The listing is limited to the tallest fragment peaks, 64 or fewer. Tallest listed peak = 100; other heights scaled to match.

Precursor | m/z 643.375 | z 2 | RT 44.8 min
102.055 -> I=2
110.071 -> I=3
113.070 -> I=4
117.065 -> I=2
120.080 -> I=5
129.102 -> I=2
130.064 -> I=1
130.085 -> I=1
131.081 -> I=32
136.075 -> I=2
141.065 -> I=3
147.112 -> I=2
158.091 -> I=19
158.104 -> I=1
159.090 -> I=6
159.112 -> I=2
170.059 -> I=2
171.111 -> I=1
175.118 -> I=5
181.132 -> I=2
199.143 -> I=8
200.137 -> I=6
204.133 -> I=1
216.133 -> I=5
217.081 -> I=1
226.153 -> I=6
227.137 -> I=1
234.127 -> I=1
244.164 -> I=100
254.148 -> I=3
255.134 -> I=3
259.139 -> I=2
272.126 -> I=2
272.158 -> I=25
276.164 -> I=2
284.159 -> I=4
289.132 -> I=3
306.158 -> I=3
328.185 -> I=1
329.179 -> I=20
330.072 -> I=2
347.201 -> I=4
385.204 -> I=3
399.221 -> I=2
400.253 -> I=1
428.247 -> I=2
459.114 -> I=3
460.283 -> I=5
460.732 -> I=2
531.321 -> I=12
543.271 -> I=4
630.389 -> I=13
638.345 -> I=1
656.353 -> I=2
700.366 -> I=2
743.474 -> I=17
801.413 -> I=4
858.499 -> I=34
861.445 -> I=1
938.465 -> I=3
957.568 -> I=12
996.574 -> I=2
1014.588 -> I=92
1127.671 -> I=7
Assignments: y1 +R 175.118, y2 +T 276.164, y3 +A 347.201, y4 +L 460.283, y5 +A 531.321, y6 +V 630.389, y7 +L 743.474, y8 +D 858.499, y9 +V 957.568, y10 +G 1014.588, y11 +L 1127.671, b2 +[+57.0215]-TL 272.158, b3 +G 329.179, b4 +V 428.247, b5 +D 543.271, b6 +L 656.353, y1-NH3 158.091, y2-NH3 259.139, y10-H2O 996.574, b2-H2O 254.148, b6-H2O 638.345, a1 131.081, a2 244.164, a4 400.253, int(LG) 171.111, int(VDL) 328.185, int(LGVD) 385.204, int(DLVA) 399.221
Peptide call: [+57.0215]-TLGVDLVALATR
Estimated probability: 75%
Competing matches: nothing close
Observed mass: 1284.735 Da

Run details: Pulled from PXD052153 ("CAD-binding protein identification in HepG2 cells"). The sample material stems from Homo sapiens. The study asks how CAD (trifunctional carbamoyl-phosphate synthase, aspartate transcarbamoylase, dihydroorotase) promotes cancer cell proliferation. FLAG-tagged CAD was affinity-purified from stably expressing HepG2 cells, and co-purifying proteins were identified by tandem mass spectrometry. Sample conditions: strain: HepG2; material: cell lysate; genotype: stable expression of FLAG-tagged CAD; treatment: pull-down with bait FLAG-CAD; extract: anti-FLAG M2 affinity purification, on-bead tryptic digest. Protease for the digest: trypsin. Acquired on Q Exactive with HCD.